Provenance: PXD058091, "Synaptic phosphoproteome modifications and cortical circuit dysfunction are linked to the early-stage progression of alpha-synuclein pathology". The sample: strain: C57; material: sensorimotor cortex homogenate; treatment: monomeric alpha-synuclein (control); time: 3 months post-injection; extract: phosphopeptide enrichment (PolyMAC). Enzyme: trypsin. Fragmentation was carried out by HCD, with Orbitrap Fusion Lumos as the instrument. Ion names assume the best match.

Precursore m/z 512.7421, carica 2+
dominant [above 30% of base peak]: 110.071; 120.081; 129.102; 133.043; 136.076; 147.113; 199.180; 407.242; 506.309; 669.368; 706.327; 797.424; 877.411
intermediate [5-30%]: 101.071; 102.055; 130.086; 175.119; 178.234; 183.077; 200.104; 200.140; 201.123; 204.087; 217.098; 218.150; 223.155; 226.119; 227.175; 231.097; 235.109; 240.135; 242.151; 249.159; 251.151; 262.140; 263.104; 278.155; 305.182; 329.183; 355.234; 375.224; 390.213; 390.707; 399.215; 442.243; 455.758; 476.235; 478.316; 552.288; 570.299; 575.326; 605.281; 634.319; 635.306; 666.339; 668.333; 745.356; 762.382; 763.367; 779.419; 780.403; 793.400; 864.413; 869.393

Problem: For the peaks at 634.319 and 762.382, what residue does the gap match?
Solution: Gap 128.063: glutamine (Q), residue mass 128.059.

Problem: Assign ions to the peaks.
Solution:
| m/z | ion |
|---|---|
| 101.071 | immonium Q |
| 120.081 | immonium F |
| 129.102 | y1-H2O+ |
| 130.086 | y1-NH3+ |
| 133.043 | immonium C(cam) |
| 147.113 | y1+ |
| 235.109 | a2+ |
| 262.140 | y2+ |
| 263.104 | b2+ |
| 375.224 | y3+ |
| 634.319 | y5+ |
| 745.356 | y6-NH3+ |
| 762.382 | y6+ |
| 877.411 | y7+ |

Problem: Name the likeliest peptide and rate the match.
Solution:
1) FDQC(+57.02)VLDK - 99%

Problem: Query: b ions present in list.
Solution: b2.

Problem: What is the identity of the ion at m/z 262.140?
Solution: m/z 262.140 is identified as y2+, representing the last 2 residues (DK), charge 1+.

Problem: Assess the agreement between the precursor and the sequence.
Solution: m/z (calc) = 512.7420; error = +0.1 ppm.